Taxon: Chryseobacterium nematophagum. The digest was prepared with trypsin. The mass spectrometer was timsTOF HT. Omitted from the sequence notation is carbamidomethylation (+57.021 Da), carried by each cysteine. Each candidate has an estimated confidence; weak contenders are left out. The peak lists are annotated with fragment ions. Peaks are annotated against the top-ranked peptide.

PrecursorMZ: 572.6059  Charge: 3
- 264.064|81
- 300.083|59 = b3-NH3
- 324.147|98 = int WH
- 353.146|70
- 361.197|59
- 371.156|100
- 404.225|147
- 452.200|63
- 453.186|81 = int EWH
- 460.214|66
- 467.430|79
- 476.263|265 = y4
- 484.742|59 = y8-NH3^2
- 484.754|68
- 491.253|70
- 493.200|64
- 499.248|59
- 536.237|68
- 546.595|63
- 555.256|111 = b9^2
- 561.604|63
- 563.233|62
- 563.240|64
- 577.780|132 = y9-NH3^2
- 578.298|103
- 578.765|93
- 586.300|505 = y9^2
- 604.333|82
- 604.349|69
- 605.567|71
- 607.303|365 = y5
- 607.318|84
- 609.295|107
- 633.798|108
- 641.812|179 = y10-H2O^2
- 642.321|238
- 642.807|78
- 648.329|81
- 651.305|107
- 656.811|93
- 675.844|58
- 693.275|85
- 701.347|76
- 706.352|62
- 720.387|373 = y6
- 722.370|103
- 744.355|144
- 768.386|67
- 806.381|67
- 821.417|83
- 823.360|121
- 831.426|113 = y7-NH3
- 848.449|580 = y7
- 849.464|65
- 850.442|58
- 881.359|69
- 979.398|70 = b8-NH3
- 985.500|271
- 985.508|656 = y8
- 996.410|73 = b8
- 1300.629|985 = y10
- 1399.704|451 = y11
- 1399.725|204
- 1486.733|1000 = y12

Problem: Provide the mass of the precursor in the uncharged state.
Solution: From (m/z − 1.00728) × 3 we get 1714.796 Da.

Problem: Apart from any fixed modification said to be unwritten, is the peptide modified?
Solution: No, none to report.

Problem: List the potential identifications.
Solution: DNSVEWHQIMMAVR - very high, 99%

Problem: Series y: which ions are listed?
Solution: y4, y5, y6, y7, y8, y9, y10, y11 and y12.